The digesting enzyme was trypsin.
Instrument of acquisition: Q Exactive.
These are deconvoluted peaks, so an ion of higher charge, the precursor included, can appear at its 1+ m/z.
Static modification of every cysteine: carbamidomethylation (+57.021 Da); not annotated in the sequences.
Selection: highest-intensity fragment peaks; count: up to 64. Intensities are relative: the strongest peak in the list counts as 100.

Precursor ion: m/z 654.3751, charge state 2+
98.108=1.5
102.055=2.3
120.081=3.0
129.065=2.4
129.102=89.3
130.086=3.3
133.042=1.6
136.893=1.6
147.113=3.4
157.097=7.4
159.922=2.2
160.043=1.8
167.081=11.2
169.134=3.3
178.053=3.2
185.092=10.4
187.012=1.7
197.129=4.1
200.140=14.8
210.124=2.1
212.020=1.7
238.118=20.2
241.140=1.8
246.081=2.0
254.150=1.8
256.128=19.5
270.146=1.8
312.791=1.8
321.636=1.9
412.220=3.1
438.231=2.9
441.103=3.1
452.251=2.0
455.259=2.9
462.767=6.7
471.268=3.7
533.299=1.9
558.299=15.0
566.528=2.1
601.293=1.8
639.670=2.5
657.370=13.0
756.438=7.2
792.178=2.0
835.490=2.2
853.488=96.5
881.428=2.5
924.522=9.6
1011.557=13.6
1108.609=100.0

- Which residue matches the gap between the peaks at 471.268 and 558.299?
  Peak-to-peak difference 87.031; matches serine (S), residue mass 87.032.

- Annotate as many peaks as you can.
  {"471.268": "y5", "558.299": "y6 +S", "657.370": "y7 +V", "756.438": "y8 +V", "853.488": "y9 +P", "924.522": "y10 +A", "462.767": "y10^2", "1011.557": "y11 +S", "1108.609": "y12 +P", "200.140": "b2 +AK", "455.259": "b5 +PSA", "438.231": "b5-17", "157.097": "int PS-28", "167.081": "int PS-18", "169.134": "int PV-28", "185.092": "int PS", "197.129": "int PV", "238.118": "int PSA-18", "256.128": "int PSA", "452.251": "int PSAPV"}

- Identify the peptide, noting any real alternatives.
  AKPSAPVVSGPAAR [high]

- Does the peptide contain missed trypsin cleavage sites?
  Zero.

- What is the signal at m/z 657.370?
  m/z 657.370 is y7: the last 7 residues (VSGPAAR), charge 1+.

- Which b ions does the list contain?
  b2 and b5.

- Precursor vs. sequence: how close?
  A theoretical m/z of 654.3751 puts the error at -0.1 ppm.